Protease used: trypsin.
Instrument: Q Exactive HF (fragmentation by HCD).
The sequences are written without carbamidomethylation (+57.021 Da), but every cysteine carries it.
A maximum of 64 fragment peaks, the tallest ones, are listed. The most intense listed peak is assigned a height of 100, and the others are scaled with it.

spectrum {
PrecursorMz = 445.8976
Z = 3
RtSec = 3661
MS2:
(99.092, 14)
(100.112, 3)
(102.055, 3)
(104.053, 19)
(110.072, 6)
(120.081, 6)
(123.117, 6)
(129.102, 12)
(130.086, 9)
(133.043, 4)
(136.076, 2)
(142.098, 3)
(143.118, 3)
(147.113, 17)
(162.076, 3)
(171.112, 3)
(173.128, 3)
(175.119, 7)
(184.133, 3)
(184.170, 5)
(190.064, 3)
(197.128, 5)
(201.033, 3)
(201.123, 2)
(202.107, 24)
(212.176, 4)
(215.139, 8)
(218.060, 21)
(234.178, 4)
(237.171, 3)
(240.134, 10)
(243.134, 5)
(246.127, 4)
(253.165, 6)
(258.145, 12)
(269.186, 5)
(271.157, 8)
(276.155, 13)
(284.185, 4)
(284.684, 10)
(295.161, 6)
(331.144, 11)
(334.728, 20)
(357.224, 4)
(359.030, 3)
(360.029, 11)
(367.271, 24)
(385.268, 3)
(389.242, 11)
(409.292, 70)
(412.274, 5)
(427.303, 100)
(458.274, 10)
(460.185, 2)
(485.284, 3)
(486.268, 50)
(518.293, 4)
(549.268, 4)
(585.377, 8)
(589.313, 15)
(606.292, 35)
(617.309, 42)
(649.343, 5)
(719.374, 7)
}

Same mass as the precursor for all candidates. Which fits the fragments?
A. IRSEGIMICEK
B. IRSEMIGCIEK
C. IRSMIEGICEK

(B)

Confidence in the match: 99%
Peak assignments:
y1: 147.11
y2: 276.16
y3: 389.24
y4: 549.27
y5: 606.29
y6: 719.37
b3: 357.22
b4: 486.27
b5: 617.31
y1-H2O: 129.10
y1-NH3: 130.09
y2-H2O: 258.15
b2-NH3: 253.17
a4: 458.27
a5: 589.31
internal IGC: 331.14
internal GCIE: 460.19
imm(E): 102.06
imm(M): 104.05
imm(C(cam)): 133.04